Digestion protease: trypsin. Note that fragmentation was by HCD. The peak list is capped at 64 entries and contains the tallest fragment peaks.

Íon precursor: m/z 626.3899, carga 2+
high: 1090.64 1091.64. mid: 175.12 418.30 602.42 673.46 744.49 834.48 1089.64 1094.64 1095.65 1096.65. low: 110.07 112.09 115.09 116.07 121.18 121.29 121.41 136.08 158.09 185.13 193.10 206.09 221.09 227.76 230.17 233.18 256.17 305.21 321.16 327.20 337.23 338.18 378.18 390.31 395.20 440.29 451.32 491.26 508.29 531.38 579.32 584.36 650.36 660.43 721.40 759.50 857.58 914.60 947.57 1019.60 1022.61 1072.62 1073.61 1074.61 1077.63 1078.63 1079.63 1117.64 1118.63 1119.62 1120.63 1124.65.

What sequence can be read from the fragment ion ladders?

A neutral mass of 1250.765 Da follows from the precursor at m/z 626.3899 with charge 2+.

The y series is read from the C-terminus and starts from water plus a proton (19.018):
y1 175.12: +156.10 = R
y2 338.18: +163.06 = Y
y3 395.20: +57.02 = G
y4 508.29: +113.09 = L/I
y5 579.32: +71.03 = A
y6 650.36: +71.04 = A
y7 721.40: +71.04 = A
y8 834.48: +113.08 = L/I
The gap from the last y ion to the whole peptide (MH+) is 417.29, which corresponds to L/I with the terminal +304.21

We read the b series from the N-terminus, starting from a proton (1.007):
b1 418.30: +417.29 = L/I with the terminal +304.21
b2 531.38: +113.08 = L/I
b3 602.42: +71.04 = A
b4 673.46: +71.04 = A
b5 744.49: +71.03 = A
b6 857.58: +113.09 = L/I
b7 914.60: +57.02 = G
The last b ion falls 319.16 short of MH+ minus water, which corresponds to maybe R + Y; order not shown

Result: [TMTpro]-LLAAALGYR, 1250.767 Da (calculated). Caveat: nothing in these steps tells L from I.

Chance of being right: 0.99
Annotated peaks:
ion	m/z
imm(R-NH3)	112.09
imm(Y)	136.08
y1-NH3	158.09
y1	175.12
internal LAA	256.17
intact tag	305.21
y2-NH3	321.16
internal LAAA	327.20
y2	338.18
y3-NH3	378.18
a1	390.31
y3	395.20
b1	418.30
y4-NH3	491.26
y4	508.29
b2	531.38
y5	579.32
b3	602.42
y6	650.36
b4	673.46
y7	721.40
b5	744.49
y8	834.48
b6	857.58
b7	914.60